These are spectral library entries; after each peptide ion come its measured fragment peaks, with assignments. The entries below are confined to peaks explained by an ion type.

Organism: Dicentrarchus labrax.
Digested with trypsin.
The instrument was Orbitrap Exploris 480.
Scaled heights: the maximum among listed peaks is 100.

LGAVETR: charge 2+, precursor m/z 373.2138
• [143.12, 17] [a(2)]
• [158.09, 96] [y(1)-NH3]
• [171.11, 35] [b(2)]
• [175.12, 30] [y(1)]
• [228.13, 3] [internal-GAV]
• [242.15, 9] [b(3)]
• [252.64, 3] [y(4)^2]
• [258.16, 2] [y(2)-H2O]
• [259.14, 16] [y(2)-NH3]
• [276.17, 32] [y(2)]
• [405.21, 17] [y(3)]
• [504.28, 17] [y(4)]
• [575.31, 30] [y(5)]
• [615.31, 2] [y(6)-NH3]
• [632.34, 100] [y(6)]
Estimated probability: 0.99

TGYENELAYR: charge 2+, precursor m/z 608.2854
• [131.08, 8] [a(2)]
• [136.08, 100] [imm Y]
• [158.09, 1] [y(1)-NH3]
• [159.08, 13] [b(2)]
• [175.12, 12] [y(1)]
• [193.10, 9] [internal-GY-CO]
• [221.09, 4] [internal-GY]
• [226.08, 1] [internal-EN-H2O]
• [244.09, 4] [internal-EN]
• [265.12, 8] [internal-YE-CO]
• [293.11, 9] [internal-YE]
• [304.13, 3] [b(3)-H2O]
• [321.16, 3] [y(2)-NH3]
• [322.14, 10] [b(3)]
• [338.18, 10] [y(2)]
• [350.13, 2] [internal-GYE]
• [355.12, 1] [internal-ENE-H2O]
• [357.17, 1] [internal-NEL]
• [373.14, 2] [internal-ENE]
• [392.19, 1] [y(3)-NH3]
• [407.16, 2] [internal-YEN]
• [409.22, 18] [y(3)]
• [423.19, 2] [a(4)]
• [428.22, 1] [internal-NELA]
• [451.18, 4] [b(4)]
• [520.74, 1] [y(8)-NH3^2]
• [522.30, 23] [y(4)]
• [529.25, 1] [y(8)^2]
• [548.20, 3] [b(5)-NH3]
• [599.28, 3] [precursor-H2O^2]
• [633.34, 2] [y(5)-H2O]
• [651.35, 15] [y(5)]
• [677.25, 2] [b(6)-NH3]
• [694.27, 1] [b(6)]
• [747.38, 1] [y(6)-H2O]
• [748.37, 4] [y(6)-NH3]
• [765.39, 48] [y(6)]
• [876.42, 9] [y(7)-H2O]
• [894.43, 45] [y(7)]
• [1057.50, 13] [y(8)]
• [1114.52, 10] [y(9)]
Estimated probability: 0.99

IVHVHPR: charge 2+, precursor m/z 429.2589
• [175.12, 21] [y(1)]
• [185.17, 30] [a(2)]
• [213.16, 6] [b(2)]
• [272.17, 21] [y(2)]
• [323.18, 100] [y(5)^2]
• [350.22, 24] [b(3)]
• [409.23, 45] [y(3)]
• [508.30, 53] [y(4)]
• [645.36, 57] [y(5)]
Estimated probability: 0.99